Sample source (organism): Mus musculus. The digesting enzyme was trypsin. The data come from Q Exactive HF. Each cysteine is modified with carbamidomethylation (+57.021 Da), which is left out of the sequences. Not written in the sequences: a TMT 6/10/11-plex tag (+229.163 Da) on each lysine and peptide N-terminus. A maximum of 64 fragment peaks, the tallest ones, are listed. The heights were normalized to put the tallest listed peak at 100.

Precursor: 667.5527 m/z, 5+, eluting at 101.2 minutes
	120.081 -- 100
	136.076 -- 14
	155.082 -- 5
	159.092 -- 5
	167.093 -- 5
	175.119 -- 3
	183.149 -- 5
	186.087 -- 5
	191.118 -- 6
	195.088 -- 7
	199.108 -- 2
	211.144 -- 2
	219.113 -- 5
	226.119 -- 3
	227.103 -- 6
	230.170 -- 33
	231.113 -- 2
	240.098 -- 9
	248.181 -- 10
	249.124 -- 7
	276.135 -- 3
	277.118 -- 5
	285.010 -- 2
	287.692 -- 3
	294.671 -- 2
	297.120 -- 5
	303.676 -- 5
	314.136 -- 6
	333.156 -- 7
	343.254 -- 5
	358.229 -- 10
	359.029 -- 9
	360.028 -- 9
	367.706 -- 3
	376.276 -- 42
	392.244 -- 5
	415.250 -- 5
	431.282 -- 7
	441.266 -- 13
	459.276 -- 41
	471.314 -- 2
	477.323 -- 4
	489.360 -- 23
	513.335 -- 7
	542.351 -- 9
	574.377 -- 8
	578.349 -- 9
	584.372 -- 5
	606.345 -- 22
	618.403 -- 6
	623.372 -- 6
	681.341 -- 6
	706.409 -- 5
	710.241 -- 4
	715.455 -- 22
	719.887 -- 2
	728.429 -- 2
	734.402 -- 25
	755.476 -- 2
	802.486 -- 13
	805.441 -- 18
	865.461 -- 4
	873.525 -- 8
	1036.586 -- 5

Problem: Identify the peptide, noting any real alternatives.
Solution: AGTFQAFEQFGQQLLAHGHYASPEIK - near certain

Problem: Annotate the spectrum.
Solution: 376.276 (y1) | 489.360 (y2) | 618.403 (y3) | 715.455 (y4) | 802.486 (y5) | 873.525 (y6) | 1036.586 (y7) | 719.887 (y11++) | 358.229 (b2) | 459.276 (b3) | 606.345 (b4) | 734.402 (b5) | 805.441 (b6) | 441.266 (b3-H2O) | 431.282 (a3) | 578.349 (a4) | 706.409 (a5) | 167.093 (internal HG-CO) | 186.087 (internal GQ) | 191.118 (internal AF-CO) | 195.088 (internal HG) | 199.108 (internal PE-CO) | 219.113 (internal AF) | 227.103 (internal PE) | 231.113 (internal TF-H2O) | 249.124 (internal TF) | 276.135 (internal FQ) | 277.118 (internal FE) | 314.136 (internal SPE) | 333.156 (internal QFG) | 120.081 (imm F) | 136.076 (imm Y) | 230.170 (cleaved tag)

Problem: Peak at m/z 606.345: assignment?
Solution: m/z 606.345 is b4: the first 4 residues (AGTF), charge 1+.

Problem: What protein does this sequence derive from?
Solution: Spectrin alpha chain, non-erythrocytic 1 (Sptan1, P16546), residues 1392 to 1417.

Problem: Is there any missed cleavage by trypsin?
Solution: Missed cleavages: none.